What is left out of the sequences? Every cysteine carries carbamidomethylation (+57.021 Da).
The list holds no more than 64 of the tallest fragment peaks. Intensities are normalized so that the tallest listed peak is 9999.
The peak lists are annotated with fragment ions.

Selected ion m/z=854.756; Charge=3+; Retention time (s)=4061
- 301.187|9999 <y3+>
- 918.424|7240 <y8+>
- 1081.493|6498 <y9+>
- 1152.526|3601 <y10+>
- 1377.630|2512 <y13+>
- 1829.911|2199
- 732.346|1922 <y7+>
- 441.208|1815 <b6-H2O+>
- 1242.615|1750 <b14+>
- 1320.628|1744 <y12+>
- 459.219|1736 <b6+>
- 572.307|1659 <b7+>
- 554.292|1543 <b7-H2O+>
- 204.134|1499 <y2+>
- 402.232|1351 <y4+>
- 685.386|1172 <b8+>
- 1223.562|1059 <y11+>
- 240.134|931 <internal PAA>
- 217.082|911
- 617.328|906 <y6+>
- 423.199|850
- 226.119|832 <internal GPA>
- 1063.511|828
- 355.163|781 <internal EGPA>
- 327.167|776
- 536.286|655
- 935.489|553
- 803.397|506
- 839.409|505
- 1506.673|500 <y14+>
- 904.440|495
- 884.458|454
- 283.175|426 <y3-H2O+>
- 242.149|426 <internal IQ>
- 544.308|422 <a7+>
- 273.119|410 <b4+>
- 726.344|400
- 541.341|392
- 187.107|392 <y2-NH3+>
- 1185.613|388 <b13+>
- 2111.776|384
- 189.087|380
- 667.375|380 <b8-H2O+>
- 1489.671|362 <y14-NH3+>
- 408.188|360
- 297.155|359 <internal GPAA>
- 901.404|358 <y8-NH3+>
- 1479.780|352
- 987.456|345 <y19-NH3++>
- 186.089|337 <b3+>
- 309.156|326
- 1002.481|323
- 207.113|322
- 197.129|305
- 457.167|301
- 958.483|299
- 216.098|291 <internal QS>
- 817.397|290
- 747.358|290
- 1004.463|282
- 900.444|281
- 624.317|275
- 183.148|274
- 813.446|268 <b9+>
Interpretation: AGGSSVIIQSGVEGPAAYWDNTTPGK, firm, 99%
Modifications: none | Elemental formula: C112H172N30O39 | Monoisotopic mass: 2561.2398 Da | Share of listed intensity explained: 79% | Cleavages seen: 18 of 25 | Protein match: Glycoside hydrolase family 43 protein (SMACR_06990, A0A8S8ZCC5) | Protein positions: 112-137 | Stretches of unproven order: A1-G3, S5-V6, S10-V12, N21-T22, G25-K26

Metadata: Taxonomy: Sordaria macrospora. Sample details: strain: R19027 (wild type); genotype: wild type; genome: PRJNA391581; material: mycelium; time: 7 days; medium: BMM liquid medium; method: trypsin digestion, pH 8. Protease: trypsin.